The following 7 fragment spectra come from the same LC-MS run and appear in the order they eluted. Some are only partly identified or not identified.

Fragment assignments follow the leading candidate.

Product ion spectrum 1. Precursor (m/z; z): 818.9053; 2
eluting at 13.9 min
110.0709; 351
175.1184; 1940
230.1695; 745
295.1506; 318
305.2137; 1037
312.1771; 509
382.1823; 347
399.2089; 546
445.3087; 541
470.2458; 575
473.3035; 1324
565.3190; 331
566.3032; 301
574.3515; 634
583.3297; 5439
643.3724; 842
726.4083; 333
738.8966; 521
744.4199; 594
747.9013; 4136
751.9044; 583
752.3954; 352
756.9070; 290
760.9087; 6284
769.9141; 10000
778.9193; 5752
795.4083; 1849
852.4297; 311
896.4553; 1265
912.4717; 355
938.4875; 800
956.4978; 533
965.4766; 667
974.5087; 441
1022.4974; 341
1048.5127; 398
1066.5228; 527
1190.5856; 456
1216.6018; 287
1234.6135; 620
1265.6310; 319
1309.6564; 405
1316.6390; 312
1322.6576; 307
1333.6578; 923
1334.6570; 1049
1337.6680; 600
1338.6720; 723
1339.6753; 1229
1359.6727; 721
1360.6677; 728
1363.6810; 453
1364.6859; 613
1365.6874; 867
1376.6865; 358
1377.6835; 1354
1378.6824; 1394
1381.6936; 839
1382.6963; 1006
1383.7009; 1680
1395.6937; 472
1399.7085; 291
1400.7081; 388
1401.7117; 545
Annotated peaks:
y1+ +R: 175.1184
y2+ +H: 312.1771
y3+ +S: 399.2089
y4+ +A: 470.2458
y5+ +L: 583.3297
y7+ +PD: 795.4083
y8+ +T: 896.4553
b2+ +[TMTpro]-PA: 473.3035
b3+ +T: 574.3515
y2-NH3+: 295.1506
y3-NH3+: 382.1823
y5-H2O+: 565.3190
y5-NH3+: 566.3032
y9-H3PO4+: 965.4766
y10-H3PO4+: 1066.5228
b4-H3PO4+: 643.3724
b5-H3PO4+: 744.4199
b7-H3PO4+: 956.4978
a2+: 445.3087
precursor-H3PO4++: 769.9141
Imm-H: 110.0709
cleaved tag: 305.2137
Suggested sequence: [TMTpro]-PATS[Phospho]TPDLASHR (fairly confident)
Residues whose order the peaks leave open: P1-A2, P6-D7

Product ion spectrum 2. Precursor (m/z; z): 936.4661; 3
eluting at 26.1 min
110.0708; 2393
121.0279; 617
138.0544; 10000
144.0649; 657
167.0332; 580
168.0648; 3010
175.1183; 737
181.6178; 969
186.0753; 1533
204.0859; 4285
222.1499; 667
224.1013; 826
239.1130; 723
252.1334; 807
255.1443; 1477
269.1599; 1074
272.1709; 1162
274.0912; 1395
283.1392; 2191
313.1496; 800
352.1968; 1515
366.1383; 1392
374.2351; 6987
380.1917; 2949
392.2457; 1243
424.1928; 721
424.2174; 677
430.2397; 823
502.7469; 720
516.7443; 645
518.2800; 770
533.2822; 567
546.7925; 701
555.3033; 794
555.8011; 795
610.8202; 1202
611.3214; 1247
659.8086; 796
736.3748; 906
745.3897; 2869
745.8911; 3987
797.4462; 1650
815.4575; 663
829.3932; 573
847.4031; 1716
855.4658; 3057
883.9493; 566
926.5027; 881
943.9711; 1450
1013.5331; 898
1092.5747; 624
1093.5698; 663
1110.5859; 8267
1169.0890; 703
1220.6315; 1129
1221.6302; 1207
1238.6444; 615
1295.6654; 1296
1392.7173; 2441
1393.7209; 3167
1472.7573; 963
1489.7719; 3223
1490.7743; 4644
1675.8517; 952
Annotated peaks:
y1+ +R: 175.1183
y2+ +P: 272.1709
y4+ +SA: 430.2397
y8+: 855.4658
y9+ +A: 926.5027
y10+ +S: 1013.5331
y11+ +P: 1110.5859
y11++: 555.8011
y12+ +Q: 1238.6444
y13+ +G: 1295.6654
y14+ +P: 1392.7173
y15+ +P: 1489.7719
y15++: 745.3897
b6++: 516.7443
b9++ +TGQ: 659.8086
y2-NH3+: 255.1443
y11-NH3+: 1093.5698
y15-NH3+: 1472.7573
b5-H3PO4+: 797.4462
b7-H3PO4++: 518.2800
b8-H3PO4+: 1092.5747
b8-H3PO4++: 546.7925
b9-H3PO4+: 1220.6315
b9-H3PO4++: 610.8202
internal PPG: 252.1334
internal GQP: 283.1392
internal QPS: 313.1496
internal GQPP: 380.1917
internal QHTG: 424.1928
internal PPTQ: 424.2174
Imm-H: 110.0708
b9-H3PO4++ iso1: 611.3214
y15++ iso1: 745.8911
b9-H3PO4+ iso1: 1221.6302
y14+ iso1: 1393.7209
y15+ iso1: 1490.7743
Suggested sequence: [TMTpro]-S[Phospho]PPTQHTGQPPGQPSAPSQLSAPR (tentative); alternatively [TMTpro]-SPPT[Phospho]QHTGQPPGQPSAPSQLSAPR (doubtful); alternatively [TMTpro]-SPPTQHT[Phospho]GQPPGQPSAPSQLSAPR (doubtful)
The doubt is over which residue is modified.

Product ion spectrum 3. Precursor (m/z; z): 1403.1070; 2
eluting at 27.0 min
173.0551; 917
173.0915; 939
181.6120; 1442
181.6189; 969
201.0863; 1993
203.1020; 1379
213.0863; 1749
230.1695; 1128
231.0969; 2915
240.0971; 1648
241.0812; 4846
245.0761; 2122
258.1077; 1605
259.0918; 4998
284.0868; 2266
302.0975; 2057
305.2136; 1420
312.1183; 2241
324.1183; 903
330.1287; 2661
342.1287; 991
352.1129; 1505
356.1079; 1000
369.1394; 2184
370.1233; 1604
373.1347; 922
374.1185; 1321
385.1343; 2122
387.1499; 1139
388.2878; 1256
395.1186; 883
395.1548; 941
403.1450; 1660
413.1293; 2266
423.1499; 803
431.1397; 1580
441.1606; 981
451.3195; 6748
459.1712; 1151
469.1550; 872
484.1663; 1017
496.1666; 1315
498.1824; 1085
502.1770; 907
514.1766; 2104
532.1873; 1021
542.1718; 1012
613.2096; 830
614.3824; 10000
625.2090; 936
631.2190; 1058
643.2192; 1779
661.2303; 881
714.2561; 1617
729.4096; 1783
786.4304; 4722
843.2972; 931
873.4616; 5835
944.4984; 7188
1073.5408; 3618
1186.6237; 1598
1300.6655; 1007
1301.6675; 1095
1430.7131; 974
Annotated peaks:
y1+ +K[TMTpro]: 451.3195
y2+ +Y: 614.3824
y3+ +D: 729.4096
y4+ +G: 786.4304
y5+ +S: 873.4616
y6+ +A: 944.4984
y7+ +E: 1073.5408
y8+ +L: 1186.6237
y9+ +N: 1300.6655
b2+ +TE: 231.0969
b4+ +GD: 403.1450
b5+ +E: 532.1873
b6+ +E: 661.2303
b2-H2O+: 213.0863
b4-H2O+: 385.1343
b5-H2O+: 514.1766
b6-H2O+: 643.2192
b7-H2O+: 714.2561
b8-H2O+: 843.2972
a2+: 203.1020
internal GD: 173.0551
internal EA-CO: 173.0915
internal EA: 201.0863
internal EQ-H2O: 240.0971
internal EE-H2O: 241.0812
internal DE: 245.0761
internal EQ: 258.1077
internal EE: 259.0918
internal EGD-H2O: 284.0868
internal EGD: 302.0975
internal EEA-H2O: 312.1183
internal EEA: 330.1287
internal DEE-H2O: 356.1079
internal EEQ-H2O: 369.1394
internal EEN: 373.1347
internal DEE: 374.1185
internal EEQ: 387.1499
internal SGDY: 423.1499
internal EGDE: 431.1397
internal EEAE: 459.1712
cleaved tag: 305.2136
y9+ iso1: 1301.6675
Suggested sequence: TEGDEEAEEEQEENLEASGDYK[TMTpro] (confident)
Residues whose order the peaks leave open: T1-E2, G3-D4, A7-E13

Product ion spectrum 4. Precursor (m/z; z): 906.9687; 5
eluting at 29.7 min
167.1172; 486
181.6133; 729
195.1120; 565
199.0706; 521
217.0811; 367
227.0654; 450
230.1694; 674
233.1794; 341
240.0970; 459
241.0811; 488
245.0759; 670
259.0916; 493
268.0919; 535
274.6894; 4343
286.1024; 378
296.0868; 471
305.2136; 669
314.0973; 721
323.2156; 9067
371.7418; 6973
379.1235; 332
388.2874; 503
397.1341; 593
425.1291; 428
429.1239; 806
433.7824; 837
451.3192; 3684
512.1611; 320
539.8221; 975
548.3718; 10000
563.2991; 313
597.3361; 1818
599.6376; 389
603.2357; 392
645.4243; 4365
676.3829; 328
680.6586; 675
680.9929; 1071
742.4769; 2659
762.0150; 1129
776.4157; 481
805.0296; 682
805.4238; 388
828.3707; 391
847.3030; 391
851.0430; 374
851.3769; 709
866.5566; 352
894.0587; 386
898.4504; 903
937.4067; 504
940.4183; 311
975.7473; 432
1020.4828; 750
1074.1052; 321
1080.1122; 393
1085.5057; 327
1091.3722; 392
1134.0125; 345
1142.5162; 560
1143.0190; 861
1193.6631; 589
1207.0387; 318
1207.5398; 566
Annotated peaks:
y1+ +K[TMTpro]: 451.3192
y2+ +P: 548.3718
y2++: 274.6894
y3+ +P: 645.4243
y3++: 323.2156
y4+ +P: 742.4769
y4++: 371.7418
b2+ +[TMTpro]-K[TMTpro]E: 866.5566
b2++: 433.7824
b4++ +PD: 539.8221
b5+ +D: 1193.6631
b5++: 597.3361
b8++ +SRD: 776.4157
b10++ +ED: 898.4504
b12++ +ED: 1020.4828
b12+++: 680.6586
b14++ +ED: 1142.5162
b14+++: 762.0150
b15++ +E: 1207.0387
b15+++: 805.0296
b14-NH3++: 1134.0125
internal PP-CO: 167.1172
internal PP: 195.1120
internal DE-CO: 217.0811
internal DE-H2O: 227.0654
internal EE-H2O: 241.0811
internal DE: 245.0759
internal EE: 259.0916
cleaved tag: 305.2136
b12+++ iso1: 680.9929
b14++ iso1: 1143.0190
b15++ iso1: 1207.5398
Suggested sequence: [TMTpro]-K[TMTpro]EPDDSRDEDEDEDES[Phospho]S[Phospho]EEDS[Phospho]EDEEPPPK[TMTpro] (leaning)

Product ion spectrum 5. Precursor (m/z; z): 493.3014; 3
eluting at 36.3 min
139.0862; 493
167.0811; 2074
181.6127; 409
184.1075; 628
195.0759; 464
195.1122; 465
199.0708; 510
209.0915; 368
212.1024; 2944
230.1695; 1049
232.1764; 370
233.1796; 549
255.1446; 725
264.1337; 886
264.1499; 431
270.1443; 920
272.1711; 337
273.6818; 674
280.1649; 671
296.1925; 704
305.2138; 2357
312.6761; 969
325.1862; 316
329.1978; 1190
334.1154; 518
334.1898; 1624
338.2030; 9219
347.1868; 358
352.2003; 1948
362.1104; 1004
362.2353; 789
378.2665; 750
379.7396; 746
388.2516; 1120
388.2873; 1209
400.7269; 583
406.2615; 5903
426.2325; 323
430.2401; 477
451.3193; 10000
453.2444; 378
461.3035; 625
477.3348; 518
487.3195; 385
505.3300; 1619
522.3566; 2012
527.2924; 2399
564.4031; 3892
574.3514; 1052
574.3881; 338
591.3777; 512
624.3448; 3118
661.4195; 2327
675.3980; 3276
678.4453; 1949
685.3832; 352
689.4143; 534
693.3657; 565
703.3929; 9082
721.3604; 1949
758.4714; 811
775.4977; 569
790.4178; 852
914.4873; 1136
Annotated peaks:
y1+ +K[TMTpro]: 451.3193
y2+ +L: 564.4031
y3+ +N: 678.4453
y4+ +P: 775.4977
y4++: 388.2516
b1+ +[TMTpro]-T: 406.2615
b2+ +V: 505.3300
b3+ +S[Dehydrated]: 574.3514
b4+ +E: 703.3929
b6+ +PN: 914.4873
y3-NH3+: 661.4195
y4-NH3+: 758.4714
y4-NH3++: 379.7396
b2-H2O+: 487.3195
b4-H2O+: 685.3832
a1+: 378.2665
a2+: 477.3348
a4+: 675.3980
internal PN-CO: 184.1075
internal S[Dehydrated]E: 199.0708
internal PN: 212.1024
internal PNL: 325.1862
cleaved tag: 305.2138
Suggested sequence: [TMTpro]-TVS[Dehydrated]EPNLK[TMTpro] (fairly confident)
Residues whose order the peaks leave open: none

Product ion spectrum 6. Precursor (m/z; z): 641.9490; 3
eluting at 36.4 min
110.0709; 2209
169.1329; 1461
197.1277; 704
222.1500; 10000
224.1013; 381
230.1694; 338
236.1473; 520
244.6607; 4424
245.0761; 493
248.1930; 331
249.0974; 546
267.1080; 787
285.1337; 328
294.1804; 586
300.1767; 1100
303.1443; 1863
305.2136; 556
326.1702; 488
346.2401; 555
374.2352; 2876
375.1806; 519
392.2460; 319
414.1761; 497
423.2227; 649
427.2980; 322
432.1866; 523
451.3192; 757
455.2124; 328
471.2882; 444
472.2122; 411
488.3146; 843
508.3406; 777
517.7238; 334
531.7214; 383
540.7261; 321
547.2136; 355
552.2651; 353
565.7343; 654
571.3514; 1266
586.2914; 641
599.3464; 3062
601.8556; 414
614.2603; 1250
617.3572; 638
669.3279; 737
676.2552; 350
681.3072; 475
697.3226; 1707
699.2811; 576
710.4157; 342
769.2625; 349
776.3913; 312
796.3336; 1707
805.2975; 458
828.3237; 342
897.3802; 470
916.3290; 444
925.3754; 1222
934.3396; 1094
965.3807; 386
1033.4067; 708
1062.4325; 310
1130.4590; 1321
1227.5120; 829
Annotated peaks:
y2+ +HF: 303.1443
y3+ +E: 432.1866
y4+ +D: 547.2136
y5+ +E: 676.2552
y6+ +E: 805.2975
y7+ +E: 934.3396
y8+ +V: 1033.4067
y9+ +P: 1130.4590
y9++: 565.7343
y10+ +P: 1227.5120
y10++: 614.2603
b1+ +[TMTpro]-S[Phospho]: 472.2122
b3+ +PQ: 697.3226
y2-H2O+: 285.1337
y3-H2O+: 414.1761
y7-H2O+: 916.3290
b2-H3PO4+: 471.2882
b3-H3PO4+: 599.3464
a3+: 669.3279
internal PPV: 294.1804
internal PVE: 326.1702
internal PPVE: 423.2227
internal PVEE: 455.2124
internal PPVEE: 552.2651
internal PPVEEE: 681.3072
internal PVEEED: 699.2811
Imm-H: 110.0709
cleaved tag: 305.2136
Suggested sequence: [TMTpro]-S[Phospho]PQPPVEEEDEHF (confident)
Residues whose order the peaks leave open: P2-Q3, H12-F13

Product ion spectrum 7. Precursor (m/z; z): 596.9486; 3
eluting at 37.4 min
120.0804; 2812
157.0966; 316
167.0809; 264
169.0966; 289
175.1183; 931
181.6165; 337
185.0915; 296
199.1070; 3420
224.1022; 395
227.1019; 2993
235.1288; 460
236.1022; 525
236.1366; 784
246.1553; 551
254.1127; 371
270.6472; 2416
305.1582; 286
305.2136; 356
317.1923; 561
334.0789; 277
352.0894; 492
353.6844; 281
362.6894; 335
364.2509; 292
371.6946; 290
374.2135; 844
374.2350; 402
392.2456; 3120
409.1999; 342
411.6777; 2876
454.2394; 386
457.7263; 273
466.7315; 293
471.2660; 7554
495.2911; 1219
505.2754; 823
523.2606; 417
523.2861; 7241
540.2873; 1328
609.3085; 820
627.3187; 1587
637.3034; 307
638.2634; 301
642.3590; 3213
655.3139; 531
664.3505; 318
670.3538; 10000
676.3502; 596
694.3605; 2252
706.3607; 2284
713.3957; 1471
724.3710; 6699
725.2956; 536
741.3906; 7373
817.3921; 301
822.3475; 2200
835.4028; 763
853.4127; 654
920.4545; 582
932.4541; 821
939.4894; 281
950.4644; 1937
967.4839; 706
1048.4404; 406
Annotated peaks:
y1+ +R: 175.1183
y2+ +A: 246.1553
y3+ +A: 317.1923
y4+ +G: 374.2135
y5+ +P: 471.2660
y5++: 236.1366
y6+ +S[Phospho]: 638.2634
y7+ +S: 725.2956
y8+ +P: 822.3475
y8++: 411.6777
y10+ +PE: 1048.4404
b1+ +[TMTpro]-S: 392.2456
b2+ +M: 523.2861
b3+ +F: 670.3538
b4+ +A: 741.3906
b6+ +PE: 967.4839
y5-NH3+: 454.2394
y6-H3PO4+: 540.2873
y6-H3PO4++: 270.6472
y7-H3PO4+: 627.3187
y8-H3PO4+: 724.3710
y8-H3PO4++: 362.6894
y9-H3PO4+: 853.4127
y10-H3PO4+: 950.4644
b2-H2O+: 505.2754
a1+: 364.2509
a2+: 495.2911
a3+: 642.3590
a4+: 713.3957
a6+: 939.4894
internal PS-CO: 157.0966
internal PS-H2O: 167.0809
internal AP: 169.0966
internal PS: 185.0915
internal PE-CO: 199.1070
internal PE: 227.1019
internal PSS[Phospho]-H2O: 334.0789
internal PSS[Phospho]: 352.0894
Imm-F: 120.0804
cleaved tag: 305.2136
Suggested sequence: [TMTpro]-SMFAPEPSS[Phospho]PGAAR (confident)
Residues whose order the peaks leave open: P5-E6

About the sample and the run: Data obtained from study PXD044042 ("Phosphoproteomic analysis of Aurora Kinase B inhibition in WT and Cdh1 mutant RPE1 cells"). This one is from Homo sapiens. The enzyme used for digestion was trypsin. Acquisition: HCD on Orbitrap Eclipse.